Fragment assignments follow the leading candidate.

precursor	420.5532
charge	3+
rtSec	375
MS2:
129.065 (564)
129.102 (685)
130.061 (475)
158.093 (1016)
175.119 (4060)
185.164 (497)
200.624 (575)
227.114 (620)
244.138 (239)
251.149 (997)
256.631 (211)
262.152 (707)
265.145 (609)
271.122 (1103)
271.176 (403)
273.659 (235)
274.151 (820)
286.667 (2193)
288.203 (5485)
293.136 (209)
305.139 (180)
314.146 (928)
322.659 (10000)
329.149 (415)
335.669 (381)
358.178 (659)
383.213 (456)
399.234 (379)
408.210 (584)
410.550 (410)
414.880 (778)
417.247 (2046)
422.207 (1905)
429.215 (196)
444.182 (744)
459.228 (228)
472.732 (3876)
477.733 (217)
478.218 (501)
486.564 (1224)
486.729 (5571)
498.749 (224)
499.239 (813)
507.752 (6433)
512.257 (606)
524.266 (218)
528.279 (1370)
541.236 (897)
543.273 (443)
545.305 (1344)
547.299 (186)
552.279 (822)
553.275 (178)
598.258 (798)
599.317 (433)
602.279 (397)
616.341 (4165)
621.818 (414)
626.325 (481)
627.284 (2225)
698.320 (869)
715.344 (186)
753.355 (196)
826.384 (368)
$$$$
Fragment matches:
mz,ion
158.093,y1-NH3
175.119,y1
200.624,b3 2+
227.114,b2-NH3
244.138,b2
256.631,b4-NH3 2+
265.145,b4 2+
271.176,y2-NH3
288.203,y2
314.146,b5-NH3 2+
322.659,b5 2+
358.178,b6 2+
383.213,b3-NH3
399.234,y3-H2O
414.880,p-NH3 3+
417.247,y3
422.207,b7 2+
478.218,b8-NH3 2+
486.729,b8 2+
512.257,b4-NH3
528.279,y4-NH3
543.273,b9 2+
545.305,y4
599.317,y5-NH3
616.341,y5
627.284,b5-NH3
698.320,b6-NH3
715.344,b6
826.384,b7-NH3
Candidate: SRREDAQEIR, 99%
Formula: C49H86N20O19
Theoretical neutral mass: 1258.6378 Da
Mass error: -0.0 ppm
Intensity explained: 63%
From protein: RIKEN cDNA 4930407I10 gene (4930407I10Rik, D3Z5T8)
Location: 288-297
Organism: Mus musculus

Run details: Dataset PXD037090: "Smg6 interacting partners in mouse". Organism of origin: Mus musculus. Protease: trypsin. The mass spectrometer used was LTQ Orbitrap Elite, with HCD as the fragmentation method.